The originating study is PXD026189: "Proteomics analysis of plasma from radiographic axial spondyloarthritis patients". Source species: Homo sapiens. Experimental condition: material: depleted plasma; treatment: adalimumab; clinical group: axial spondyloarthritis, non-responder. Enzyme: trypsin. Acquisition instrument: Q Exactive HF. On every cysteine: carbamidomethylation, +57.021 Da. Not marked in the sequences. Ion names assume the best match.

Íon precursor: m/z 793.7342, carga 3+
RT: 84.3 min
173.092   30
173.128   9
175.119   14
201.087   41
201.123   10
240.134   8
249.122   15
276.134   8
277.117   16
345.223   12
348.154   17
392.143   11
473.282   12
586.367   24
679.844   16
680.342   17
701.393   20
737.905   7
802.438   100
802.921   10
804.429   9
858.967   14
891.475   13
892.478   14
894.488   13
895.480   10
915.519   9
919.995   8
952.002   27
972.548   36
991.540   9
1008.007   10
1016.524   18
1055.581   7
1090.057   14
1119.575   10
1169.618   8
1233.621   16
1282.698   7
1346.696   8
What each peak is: 175.119 -> y1, 345.223 -> y3, 473.282 -> y4, 586.367 -> y5, 701.393 -> y6, 802.438 -> y7, 915.519 -> y8, 972.548 -> y9, 1119.575 -> y10, 1233.621 -> y11, 1346.696 -> y12, 737.905 -> y13++, 858.967 -> y15++, 894.488 -> y16++, 952.002 -> y17++, 1016.524 -> y18++, 1090.057 -> y19++, 201.087 -> b2, 348.154 -> b3, 1055.581 -> y10-CH4SO, 1169.618 -> y11-CH4SO, 919.995 -> y17-CH4SO++, 1008.007 -> y18-NH3++, 173.092 -> a2, 249.122 -> EF-CO internal, 277.117 -> EF internal, 392.143 -> FQ[Deamidated]D internal
Proposed sequence: AEFQ[Deamidated]DALEKLNM[Oxidation]GITDLQGLR (confidence 0.98)
Modifications: deamidation on Q4 and oxidation on M12 | Calculated mass: 2378.1788 Da | Share of listed intensity explained: 79% | Residues the ladder does not order: A1-E2, L7-E8, G19-L20